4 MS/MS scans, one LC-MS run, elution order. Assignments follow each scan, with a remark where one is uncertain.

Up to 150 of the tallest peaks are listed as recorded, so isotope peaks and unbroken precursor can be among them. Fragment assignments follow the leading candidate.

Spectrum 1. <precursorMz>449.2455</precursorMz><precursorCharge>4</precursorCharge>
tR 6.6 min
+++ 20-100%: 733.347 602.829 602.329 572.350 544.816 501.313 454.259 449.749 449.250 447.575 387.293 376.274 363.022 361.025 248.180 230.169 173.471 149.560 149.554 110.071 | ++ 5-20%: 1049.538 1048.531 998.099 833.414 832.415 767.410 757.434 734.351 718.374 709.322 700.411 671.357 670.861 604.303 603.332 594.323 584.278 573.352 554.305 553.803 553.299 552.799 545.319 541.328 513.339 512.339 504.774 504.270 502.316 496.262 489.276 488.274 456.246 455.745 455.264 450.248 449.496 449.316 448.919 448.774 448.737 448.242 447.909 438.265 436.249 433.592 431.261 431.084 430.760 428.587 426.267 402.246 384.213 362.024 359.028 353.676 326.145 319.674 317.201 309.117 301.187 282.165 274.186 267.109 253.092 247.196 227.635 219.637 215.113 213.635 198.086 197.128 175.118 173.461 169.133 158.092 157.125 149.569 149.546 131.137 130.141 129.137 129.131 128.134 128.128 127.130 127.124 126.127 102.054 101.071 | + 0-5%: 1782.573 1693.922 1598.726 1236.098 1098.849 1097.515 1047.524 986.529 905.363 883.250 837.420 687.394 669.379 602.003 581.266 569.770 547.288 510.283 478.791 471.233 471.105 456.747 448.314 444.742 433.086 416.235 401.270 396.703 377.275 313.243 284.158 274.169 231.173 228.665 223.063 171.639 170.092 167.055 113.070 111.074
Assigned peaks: 602.33 = y(8)^2+, 110.07 = imm. H, 230.17 = whole tag, 454.26 = b(2), 602.83 = y(8)^2+ isotope, 447.58 = y(9)^3+, 544.82 = y(7)^2+, 376.27 = y(1), 127.13 = tag reporter, 317.20 = b(1), 426.27 = a(2), 545.32 = y(7)^2+ isotope, 353.68 = b(4)^2+, 603.33 = y(8)^2+ 2nd isotope, 128.13 = tag reporter, 447.91 = y(9)^3+ isotope, 126.13 = tag reporter, 670.86 = y(9)^2+, 127.12 = tag reporter, 129.13 = tag reporter, 128.13 = tag reporter, 455.26 = b(2) isotope, 430.76 = y(5)^2+, 129.14 = tag reporter, 131.14 = tag reporter, 130.14 = tag reporter, 488.27 = y(6)^2+, 448.24 = y(9)^3+ 2nd isotope, 671.36 = y(9)^2+ isotope, 227.64 = b(2)^2+, 431.26 = y(5)^2+ isotope, 436.25 = b(2)-18, 444.74 = prec-18^4+, 111.07 = imm. H isotope, 377.28 = y(1) isotope, 231.17 = whole tag isotope
Interpretation: [TMT6plex]-SHHDIDRDNVK[TMT6plex]
Chance of being right: 90%
Runners-up: none
Modifications: a TMT 6/10/11-plex tag on the N-terminus and a TMT 6/10/11-plex tag on K11 | Matched intensity: 38% | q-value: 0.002 | Species: Chaetomium thermophilum | Precursor neutral mass: 1792.953 Da

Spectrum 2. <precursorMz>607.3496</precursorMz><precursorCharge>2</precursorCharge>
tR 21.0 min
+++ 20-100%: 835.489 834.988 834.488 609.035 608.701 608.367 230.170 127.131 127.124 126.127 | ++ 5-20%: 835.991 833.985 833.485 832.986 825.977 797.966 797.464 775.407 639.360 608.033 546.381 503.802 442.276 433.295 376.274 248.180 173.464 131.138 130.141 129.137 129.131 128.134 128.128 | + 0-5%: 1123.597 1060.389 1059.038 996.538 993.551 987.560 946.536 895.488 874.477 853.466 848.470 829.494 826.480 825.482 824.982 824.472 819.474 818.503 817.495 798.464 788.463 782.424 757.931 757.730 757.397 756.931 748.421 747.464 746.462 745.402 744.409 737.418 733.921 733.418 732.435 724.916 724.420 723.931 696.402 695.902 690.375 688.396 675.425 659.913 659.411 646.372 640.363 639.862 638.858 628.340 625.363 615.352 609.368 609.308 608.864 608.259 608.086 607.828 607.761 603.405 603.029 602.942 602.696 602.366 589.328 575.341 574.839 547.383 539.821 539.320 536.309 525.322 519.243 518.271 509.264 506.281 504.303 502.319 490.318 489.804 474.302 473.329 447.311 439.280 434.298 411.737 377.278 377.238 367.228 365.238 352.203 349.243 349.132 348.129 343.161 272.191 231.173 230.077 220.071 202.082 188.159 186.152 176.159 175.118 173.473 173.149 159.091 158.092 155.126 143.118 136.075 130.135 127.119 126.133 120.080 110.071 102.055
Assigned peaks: 127.13 = tag reporter, 126.13 = tag reporter, 127.12 = tag reporter, 230.17 = whole tag, 129.14 = tag reporter, 130.14 = tag reporter, 131.14 = tag reporter, 128.13 = tag reporter, 128.13 = tag reporter, 129.13 = tag reporter, 376.27 = y(1), 433.30 = y(2), 546.38 = y(3), 110.07 = imm. H, 675.43 = y(4), 231.17 = whole tag isotope, 130.14 = tag reporter, 377.28 = y(1) isotope, 434.30 = y(2) isotope, 367.23 = b(1), 126.13 = tag reporter, 547.38 = y(3) isotope, 102.06 = imm. E, 127.12 = tag reporter
Interpretation: [TMT6plex]-HDGELGK[TMT6plex]
Chance of being right: 80%
Runners-up: none
Precursor neutral mass: 1212.685 Da

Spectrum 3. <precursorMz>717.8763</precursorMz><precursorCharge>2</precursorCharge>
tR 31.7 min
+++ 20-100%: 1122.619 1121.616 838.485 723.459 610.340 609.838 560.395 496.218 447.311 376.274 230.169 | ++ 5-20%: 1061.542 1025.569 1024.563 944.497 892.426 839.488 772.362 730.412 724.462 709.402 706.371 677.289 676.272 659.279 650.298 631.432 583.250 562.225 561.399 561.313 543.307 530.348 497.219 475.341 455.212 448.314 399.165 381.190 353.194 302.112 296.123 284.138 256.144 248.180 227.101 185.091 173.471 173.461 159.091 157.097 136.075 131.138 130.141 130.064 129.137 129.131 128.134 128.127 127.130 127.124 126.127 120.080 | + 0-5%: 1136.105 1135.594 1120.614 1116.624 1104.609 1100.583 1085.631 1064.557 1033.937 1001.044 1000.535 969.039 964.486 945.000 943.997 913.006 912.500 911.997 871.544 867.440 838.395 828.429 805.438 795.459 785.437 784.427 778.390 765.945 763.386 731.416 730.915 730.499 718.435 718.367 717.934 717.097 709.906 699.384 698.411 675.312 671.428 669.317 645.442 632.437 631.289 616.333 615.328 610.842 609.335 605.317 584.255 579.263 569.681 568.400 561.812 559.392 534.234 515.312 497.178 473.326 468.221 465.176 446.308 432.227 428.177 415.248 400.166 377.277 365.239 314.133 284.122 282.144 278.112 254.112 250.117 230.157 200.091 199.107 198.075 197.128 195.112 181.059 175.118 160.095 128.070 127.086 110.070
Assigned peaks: 609.84 = y(8)^2+, 447.31 = y(2), 610.34 = y(8)^2+ isotope, 723.46 = y(4), 560.40 = y(3), 838.49 = y(5), 376.27 = y(1), 1121.62 = y(7), 496.22 = PPWD internal, 230.17 = whole tag, 1122.62 = y(7) isotope, 131.14 = tag reporter, 129.14 = tag reporter, 1024.56 = y(6), 129.13 = tag reporter, 127.13 = tag reporter, 399.17 = PWD internal, 724.46 = y(4) isotope, 128.13 = tag reporter, 128.13 = tag reporter, 159.09 = imm. W, 126.13 = tag reporter, 130.14 = tag reporter, 839.49 = y(5) isotope, 136.08 = imm. Y, 127.12 = tag reporter, 448.31 = y(2) isotope, 561.31 = y(7)^2+, 284.14 = PW internal, 497.22 = PPWD internal isotope, 561.40 = y(3) isotope, 157.10 = SP-28 internal, 256.14 = PW-28 internal, 1025.57 = y(6) isotope, 659.28 = PPWDY internal, 185.09 = SP internal, 296.12 = b(3)-18, 562.23 = PWDY internal, 381.19 = PPW internal, 772.36 = PPWDYI internal, 302.11 = WD internal, 561.81 = y(7)^2+ isotope, 377.28 = y(1) isotope, 314.13 = b(3), 465.18 = WDY internal, 282.14 = SPP internal, 400.17 = PWD internal isotope, 675.31 = PWDYI internal, 160.10 = imm. W isotope, 195.11 = PP internal, 610.84 = y(8)^2+ 2nd isotope, 468.22 = SPPW internal
Interpretation: [Acetyl]-SSPPWDYIAK[TMT6plex]
Chance of being right: 98%
Runners-up: none
Modifications: acetylation on the N-terminus and a TMT 6/10/11-plex tag on K10 | Matched intensity: 72% | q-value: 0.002 | Species: Chaetomium thermophilum | Precursor neutral mass: 1433.738 Da

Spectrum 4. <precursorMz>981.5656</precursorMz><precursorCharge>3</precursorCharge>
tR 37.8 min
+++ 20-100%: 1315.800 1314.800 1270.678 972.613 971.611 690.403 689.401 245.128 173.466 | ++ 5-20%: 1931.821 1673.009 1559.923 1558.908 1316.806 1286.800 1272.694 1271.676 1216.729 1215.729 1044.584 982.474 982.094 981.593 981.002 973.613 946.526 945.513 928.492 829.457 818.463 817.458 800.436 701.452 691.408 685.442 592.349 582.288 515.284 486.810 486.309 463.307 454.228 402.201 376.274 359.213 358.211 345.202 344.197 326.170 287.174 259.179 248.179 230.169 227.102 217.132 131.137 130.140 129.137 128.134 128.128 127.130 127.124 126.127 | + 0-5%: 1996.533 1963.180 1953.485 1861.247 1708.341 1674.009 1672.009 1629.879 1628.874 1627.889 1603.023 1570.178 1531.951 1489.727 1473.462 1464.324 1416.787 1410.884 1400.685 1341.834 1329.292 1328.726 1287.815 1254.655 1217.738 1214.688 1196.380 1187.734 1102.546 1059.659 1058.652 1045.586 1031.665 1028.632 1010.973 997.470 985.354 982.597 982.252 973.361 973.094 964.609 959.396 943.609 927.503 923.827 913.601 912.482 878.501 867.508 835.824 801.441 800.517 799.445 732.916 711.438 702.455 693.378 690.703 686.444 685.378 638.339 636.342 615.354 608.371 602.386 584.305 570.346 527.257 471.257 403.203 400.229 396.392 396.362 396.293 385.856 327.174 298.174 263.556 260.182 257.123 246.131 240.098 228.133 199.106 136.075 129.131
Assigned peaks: nothing assigned
Interpretation: not identified
Precursor neutral mass: 2941.675 Da

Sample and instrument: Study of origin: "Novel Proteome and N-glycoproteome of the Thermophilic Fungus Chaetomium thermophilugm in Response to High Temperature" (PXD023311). Sample origin: Thermochaetoides thermophila. Recorded for this sample: strain: CGMCC 3.17990; material: mycelium; medium: CCM medium; time: 3 days growth; temperature: 30, 50 and 55 °C mixed in one TMT set; fraction: 1. Cleaved with trypsin. Run on Q Exactive Plus, fragmented with HCD.